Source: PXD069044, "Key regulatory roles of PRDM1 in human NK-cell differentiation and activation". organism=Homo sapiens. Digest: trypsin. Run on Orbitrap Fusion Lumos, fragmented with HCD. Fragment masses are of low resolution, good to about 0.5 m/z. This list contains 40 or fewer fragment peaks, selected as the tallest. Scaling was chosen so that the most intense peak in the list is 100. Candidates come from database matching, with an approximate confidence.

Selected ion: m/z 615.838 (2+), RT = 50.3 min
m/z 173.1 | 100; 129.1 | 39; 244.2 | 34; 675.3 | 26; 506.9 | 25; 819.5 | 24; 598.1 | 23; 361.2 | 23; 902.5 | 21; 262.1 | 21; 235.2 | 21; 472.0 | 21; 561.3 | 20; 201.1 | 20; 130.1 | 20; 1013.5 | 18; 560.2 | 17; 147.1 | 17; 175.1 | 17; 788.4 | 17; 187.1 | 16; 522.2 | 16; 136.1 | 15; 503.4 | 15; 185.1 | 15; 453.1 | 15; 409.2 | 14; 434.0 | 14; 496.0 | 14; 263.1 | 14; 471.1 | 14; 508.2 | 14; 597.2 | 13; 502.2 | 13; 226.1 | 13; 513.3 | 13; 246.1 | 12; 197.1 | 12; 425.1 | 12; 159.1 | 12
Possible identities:
1. SIQNLNSLVDK [secure, 99%]
Cleavages seen: 8 of 10
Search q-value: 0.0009
Source protein: Protection of telomeres protein 1 (POT1, Q9NUX5)
Residues: 511-521
Precursor neutral mass: 1229.661 Da
Residues the ladder does not order: S1-I2, S7-L8
Assigned peaks: 129.1 (y1-H2O+) | 147.1 (y1+) | 173.1 (a2+) | 201.1 (b2+) | 244.2 (y2-H2O+) | 262.1 (y2+) | 361.2 (y3+) | 561.3 (y5+) | 675.3 (y6+) | 788.4 (y7+) | 902.5 (y8+)